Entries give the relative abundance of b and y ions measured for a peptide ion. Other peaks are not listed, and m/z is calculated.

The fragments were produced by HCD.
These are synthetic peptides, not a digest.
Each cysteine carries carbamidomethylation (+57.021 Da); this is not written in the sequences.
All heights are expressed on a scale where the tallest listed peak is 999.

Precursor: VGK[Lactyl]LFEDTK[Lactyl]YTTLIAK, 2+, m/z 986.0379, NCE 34
357.21  999 "b3"
218.15  159 "y2"
331.23  128 "y3"
147.11  110 "y1"
1354.71  99 "y11"
809.48  93 "y7"
1501.78  91 "y12"
545.37  89 "y5"
470.30  80 "b4"
646.41  73 "y6"
444.32  71 "y4"
157.10  39 "b2"
1110.64  36 "y9"
861.44  29 "b7"
1009.59  28 "y8"

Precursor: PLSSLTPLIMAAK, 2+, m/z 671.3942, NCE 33
211.14  999 "b2"
743.45  941 "y7"
1131.64  675 "y11"
844.50  445 "y8"
298.18  388 "b3"
420.23  293 "y4"
147.11  264 "y1"
1244.73  234 "y12"
289.19  205 "y3"
218.15  184 "y2"
1044.61  177 "y10"
533.31  154 "y5"
385.21  105 "b4"
957.58  85 "y9"

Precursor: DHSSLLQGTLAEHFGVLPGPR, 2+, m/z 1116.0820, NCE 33
426.25  999 "y4"
175.12  844 "y1"
253.09  759 "b2"
1292.71  689 "y12"
653.33  658 "b6"
1450.78  601 "y14"
1108.59  590 "y10"
540.24  561 "b5"
539.33  495 "y5"
979.55  459 "y9"
427.16  444 "b4"
842.49  427 "y8"
1691.92  370 "y16"
1578.84  334 "y15"
340.13  330 "b3"

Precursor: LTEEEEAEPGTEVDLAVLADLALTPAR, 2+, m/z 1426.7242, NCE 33
1922.06  999 "y19"
741.46  770 "y7"
343.21  694 "y3"
927.53  580 "y9"
175.12  558 "y1"
1040.61  550 "y10"
444.26  436 "y4"
1438.83  396 "y14"
1323.80  368 "y13"
1139.68  324 "y11"

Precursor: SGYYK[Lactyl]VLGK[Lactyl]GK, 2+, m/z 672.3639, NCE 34
673.42  999 "y6"
461.27  903 "y4"
574.36  813 "y5"
873.54  582 "y7"
308.12  504 "b3"
1036.60  377 "y8"
204.13  350 "y2"
404.25  243 "y3"
671.30  139 "b5"
147.11  102 "y1"
471.19  100 "b4"
518.81  87 "y8²⁺"
770.37  51 "b6"
145.06  42 "b2"
437.27  29 "y7²⁺"
1199.67  23 "y9"

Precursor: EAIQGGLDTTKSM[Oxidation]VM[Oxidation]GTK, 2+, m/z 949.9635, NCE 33
442.23  999 "b4"
248.16  394 "y2"
147.11  225 "y1"
201.09  213 "b2"
556.27  174 "b6"
314.17  67 "b3"
698.32  57 "y6"
729.35  28 "y14²⁺"
452.22  26 "y4"

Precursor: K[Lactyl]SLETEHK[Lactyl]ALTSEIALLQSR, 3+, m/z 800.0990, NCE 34
687.41  999 "y6"
1117.62  539 "y10"
616.38  510 "y5"
1016.57  502 "y9"
800.50  493 "y7"
503.29  435 "y4"
929.54  317 "y8"
175.12  310 "y1"
1301.74  263 "y12"
1168.58  262 "b9"
390.21  245 "y3"
288.16  238 "b2"
1230.71  223 "y11"
584.80  191 "b9²⁺"
549.28  190 "b8²⁺"
897.43  189 "b7"
401.24  173 "b3"
1281.67  157 "b10"
1097.55  155 "b8"
641.34  152 "b10²⁺"
262.15  132 "y2"
1501.86  105 "y13"
1099.59  100 "y19²⁺"
691.86  88 "b11²⁺"
1598.79  72 "b13"
999.53  68 "y17²⁺"
201.12  66 "b3²⁺"
1056.07  62 "y18²⁺"
735.38  54 "b12²⁺"
449.22  50 "b7²⁺"
530.28  46 "b4"
935.01  45 "y16²⁺"
799.90  44 "b13²⁺"

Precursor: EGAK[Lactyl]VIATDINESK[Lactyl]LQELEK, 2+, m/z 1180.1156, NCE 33
1689.85  999 "y14"
458.22  935 "b4"
557.29  684 "b5"
1802.94  564 "y15"
1618.82  558 "y13"
646.34  496 "y5"
1289.66  463 "y10"
759.42  366 "y6"
147.11  206 "y1"

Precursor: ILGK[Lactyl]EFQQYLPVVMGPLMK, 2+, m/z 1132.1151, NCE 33
971.54  999 "y9"
545.31  491 "y5"
676.35  457 "y6"
488.29  314 "y4"
775.42  270 "y7"
1247.69  248 "y11"
1084.63  237 "y10"
1375.75  153 "y12"
278.15  134 "y2"
484.31  96 "b4"
1016.54  91 "b8"
227.18  89 "b2"
613.36  83 "b5"
1503.81  76 "y13"
888.47  62 "b15²⁺"
888.48  62 "b7"
1179.60  59 "b9"
1779.92  57 "y15"
1650.87  52 "y14"
147.11  52 "y1"
760.42  38 "b6"
486.27  35 "y9²⁺"

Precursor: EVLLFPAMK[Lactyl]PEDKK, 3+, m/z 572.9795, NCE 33
558.29  999 "y9²⁺"
616.33  452 "y5"
1115.58  389 "y9"
631.83  336 "y10²⁺"
229.12  267 "b2"
275.21  209 "y2"
1018.52  194 "y8"
147.11  193 "y1"
947.49  190 "y7"
816.45  152 "y6"
509.77  69 "y8²⁺"
390.23  62 "y3"
342.20  51 "b3"
474.25  39 "y7²⁺"
308.67  31 "y5²⁺"
1262.64  25 "y10"
688.37  24 "y11²⁺"
408.73  21 "y6²⁺"